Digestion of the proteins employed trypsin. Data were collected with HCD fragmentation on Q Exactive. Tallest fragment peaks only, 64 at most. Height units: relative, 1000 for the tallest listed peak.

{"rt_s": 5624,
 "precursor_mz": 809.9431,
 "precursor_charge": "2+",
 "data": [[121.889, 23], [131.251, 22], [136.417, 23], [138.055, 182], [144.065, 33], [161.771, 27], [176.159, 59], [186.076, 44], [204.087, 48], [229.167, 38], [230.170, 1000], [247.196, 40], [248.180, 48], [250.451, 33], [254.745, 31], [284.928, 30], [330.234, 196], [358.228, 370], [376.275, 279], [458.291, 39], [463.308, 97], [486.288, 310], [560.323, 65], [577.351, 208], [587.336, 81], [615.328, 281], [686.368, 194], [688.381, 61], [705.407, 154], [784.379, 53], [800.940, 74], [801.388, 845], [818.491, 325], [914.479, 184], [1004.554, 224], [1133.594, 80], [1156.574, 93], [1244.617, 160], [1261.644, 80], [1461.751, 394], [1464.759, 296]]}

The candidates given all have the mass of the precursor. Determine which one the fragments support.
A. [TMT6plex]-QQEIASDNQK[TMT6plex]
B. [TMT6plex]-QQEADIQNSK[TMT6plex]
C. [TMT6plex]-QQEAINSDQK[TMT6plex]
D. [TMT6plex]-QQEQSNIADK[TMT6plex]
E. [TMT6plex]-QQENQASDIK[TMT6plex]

(B)
Matched b and y ions by option: 7 for A, 15 for B, 8 for C, 7 for D and 7 for E.

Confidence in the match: confident, 99%
Fragment assignments: 376.28: y1 | 463.31: y2 | 577.35: y3 | 705.41: y4 | 818.49: y5 | 1004.55: y7 | 1133.59: y8 | 1261.64: y9 | 358.23: b1 | 486.29: b2 | 615.33: b3 | 686.37: b4 | 801.39: b5 | 914.48: b6 | 1156.57: b8 | 560.32: y3-17 | 688.38: y4-17 | 1244.62: y9-17 | 330.23: a1 | 458.29: a2 | 587.34: a3 | 800.94: prec-18(2+) | 230.17: tag ion